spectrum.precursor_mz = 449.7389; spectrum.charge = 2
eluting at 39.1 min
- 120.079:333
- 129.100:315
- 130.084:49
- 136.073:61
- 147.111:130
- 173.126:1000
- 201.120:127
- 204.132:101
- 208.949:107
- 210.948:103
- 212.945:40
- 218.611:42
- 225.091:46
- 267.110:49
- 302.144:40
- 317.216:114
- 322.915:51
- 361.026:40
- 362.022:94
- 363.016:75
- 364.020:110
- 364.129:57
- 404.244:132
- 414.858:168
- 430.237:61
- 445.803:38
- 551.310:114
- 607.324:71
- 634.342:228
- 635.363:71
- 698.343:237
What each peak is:
147.111 → y1+
204.132 → y2+
317.216 → y3+
404.244 → y4+
551.310 → y5+
698.343 → y6+
201.120 → b2+
129.100 → y1-H2O+
130.084 → y1-NH3+
634.342 → y6-CH4SO+
173.126 → a2+
120.079 → imm. F
Likeliest peptide: TVM[+15.9949]FSLGK
Certainty: secure, 99%
Modified residues: oxidation on M3
Elemental formula: C40H67N9O12S
Share of listed intensity explained: 69%
Cleavages seen: 6 of 7
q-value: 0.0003
Neutral mass: 897.463 Da
Stretches of unproven order: T1-V2

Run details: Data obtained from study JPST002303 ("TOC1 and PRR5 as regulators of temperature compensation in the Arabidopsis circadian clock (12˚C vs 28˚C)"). Source organism: Arabidopsis thaliana. Protein cleavage by trypsin. Spectra were acquired by HCD fragmentation; the instrument was Orbitrap Exploris 480.